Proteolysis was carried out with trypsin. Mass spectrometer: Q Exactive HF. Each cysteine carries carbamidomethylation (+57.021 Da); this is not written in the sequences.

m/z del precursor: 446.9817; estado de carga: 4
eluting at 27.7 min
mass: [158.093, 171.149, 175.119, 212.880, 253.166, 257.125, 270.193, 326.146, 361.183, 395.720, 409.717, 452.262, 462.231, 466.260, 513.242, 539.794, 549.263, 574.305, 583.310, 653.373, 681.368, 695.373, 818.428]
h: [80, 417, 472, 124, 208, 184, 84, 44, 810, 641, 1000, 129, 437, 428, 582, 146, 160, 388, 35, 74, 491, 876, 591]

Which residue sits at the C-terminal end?
R, arginine.

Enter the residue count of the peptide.
Number of residues: 16.

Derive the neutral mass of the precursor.
Evaluating 4 × (m/z − 1.00728) gives 1783.898 Da.

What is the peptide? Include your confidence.
IRPGQEHIFSASTGER
Estimated probability: 99%
Other possibilities: none close

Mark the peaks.
158.09 [y1-NH3], 175.12 [y1], 253.17 [b2-NH3], 270.19 [b2], 361.18 [y3], 409.72 [b7^2], 462.23 [y4], 466.26 [b8^2], 539.79 [b9^2], 549.26 [y5], 574.31 [b10-H2O^2], 583.31 [b10^2], 653.37 [a6], 681.37 [b6], 818.43 [b7]

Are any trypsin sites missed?
It has none.

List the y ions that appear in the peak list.
y1, y3, y4 and y5.

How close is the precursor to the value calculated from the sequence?
m/z calculated: 446.9814. Resulting error: +0.6 ppm.